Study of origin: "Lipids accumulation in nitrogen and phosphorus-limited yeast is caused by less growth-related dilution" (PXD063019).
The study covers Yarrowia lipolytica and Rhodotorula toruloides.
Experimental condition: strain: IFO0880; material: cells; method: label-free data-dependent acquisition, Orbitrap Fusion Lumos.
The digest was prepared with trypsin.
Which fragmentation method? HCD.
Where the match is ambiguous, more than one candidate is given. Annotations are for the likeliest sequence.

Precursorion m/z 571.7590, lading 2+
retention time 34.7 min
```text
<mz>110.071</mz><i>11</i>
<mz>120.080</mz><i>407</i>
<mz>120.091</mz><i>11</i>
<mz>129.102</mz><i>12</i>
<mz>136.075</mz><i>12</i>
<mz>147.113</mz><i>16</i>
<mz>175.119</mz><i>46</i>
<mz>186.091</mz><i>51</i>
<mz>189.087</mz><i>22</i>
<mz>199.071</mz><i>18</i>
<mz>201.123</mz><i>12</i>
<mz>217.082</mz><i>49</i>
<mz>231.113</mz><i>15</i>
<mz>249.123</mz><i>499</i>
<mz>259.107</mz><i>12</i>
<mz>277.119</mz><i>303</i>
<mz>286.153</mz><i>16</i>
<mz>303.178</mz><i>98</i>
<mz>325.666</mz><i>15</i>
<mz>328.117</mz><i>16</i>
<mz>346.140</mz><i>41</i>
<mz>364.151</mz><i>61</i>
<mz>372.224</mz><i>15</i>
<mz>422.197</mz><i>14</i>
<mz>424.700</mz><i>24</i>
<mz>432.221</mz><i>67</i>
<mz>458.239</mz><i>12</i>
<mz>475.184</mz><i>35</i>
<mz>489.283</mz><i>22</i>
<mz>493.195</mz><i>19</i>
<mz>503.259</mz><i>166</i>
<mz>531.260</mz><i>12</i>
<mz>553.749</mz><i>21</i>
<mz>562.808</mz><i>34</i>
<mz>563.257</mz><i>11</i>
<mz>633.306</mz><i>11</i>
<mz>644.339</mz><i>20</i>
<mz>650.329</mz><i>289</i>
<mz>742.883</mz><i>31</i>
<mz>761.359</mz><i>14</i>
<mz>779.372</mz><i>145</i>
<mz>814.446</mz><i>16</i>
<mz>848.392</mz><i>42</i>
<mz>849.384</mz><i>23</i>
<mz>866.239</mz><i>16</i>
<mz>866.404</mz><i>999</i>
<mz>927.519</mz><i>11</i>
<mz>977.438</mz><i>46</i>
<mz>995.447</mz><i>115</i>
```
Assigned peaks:
y1: 175.12
y2: 303.18
y3: 432.22
y4: 503.26
y5: 650.33
y5++: 325.67
y6: 779.37
y7: 866.40
y8: 995.45
b2: 277.12
b3: 364.15
b4: 493.20
y2-NH3: 286.15
y5-NH3: 633.31
y6-H2O: 761.36
y7-H2O: 848.39
y7-NH3: 849.38
y7-H2O++: 424.70
y8-H2O: 977.44
b2-H2O: 259.11
b3-H2O: 346.14
b4-H2O: 475.18
a2: 249.12
int. ES-CO: 189.09
int. ES-H2O: 199.07
int. ES: 217.08
Imm-F: 120.08
Proposed peptides:
* FESEFAEQR [near certain]
Molecular formula: C50H71N13O18
Error: -0.5 ppm
Bonds covered: 8 of 8
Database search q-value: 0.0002
Precursor neutral mass: 1141.503 Da